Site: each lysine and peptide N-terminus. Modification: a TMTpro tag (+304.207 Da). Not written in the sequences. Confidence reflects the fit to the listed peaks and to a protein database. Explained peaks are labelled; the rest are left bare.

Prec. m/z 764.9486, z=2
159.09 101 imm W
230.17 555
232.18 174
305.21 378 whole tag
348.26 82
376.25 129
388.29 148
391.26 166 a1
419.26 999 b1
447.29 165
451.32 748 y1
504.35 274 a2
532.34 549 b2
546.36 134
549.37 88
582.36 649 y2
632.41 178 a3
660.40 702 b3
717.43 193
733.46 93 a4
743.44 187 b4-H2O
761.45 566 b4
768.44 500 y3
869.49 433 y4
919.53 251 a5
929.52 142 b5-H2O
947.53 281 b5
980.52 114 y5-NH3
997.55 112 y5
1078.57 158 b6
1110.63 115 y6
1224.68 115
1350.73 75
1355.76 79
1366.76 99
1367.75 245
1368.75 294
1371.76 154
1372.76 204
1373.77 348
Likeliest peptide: NLQTWMK (near certain)
Formula: C57[13C]14H115N13[15N]4O17S | Backbone bonds with an ion: 6 of 6 | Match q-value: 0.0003

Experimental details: The sample was taken from Mus musculus. The study examines how protein solubility (the insoluble proteome) changes in mouse white adipose tissue with aging. Soluble and insoluble tissue fractions were labeled with 18-plex TMT, pooled into one mix, and analyzed as a series of basic pH reverse phase fractions. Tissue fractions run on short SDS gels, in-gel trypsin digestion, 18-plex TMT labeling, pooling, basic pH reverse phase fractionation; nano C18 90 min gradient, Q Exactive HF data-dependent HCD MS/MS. Experimental condition: run type: fraction series; material: white adipose tissue; fraction: basic pH reverse phase fraction 40. The digesting enzyme was trypsin. For these measurements the instrument was Q Exactive HF and fragmentation was done by HCD.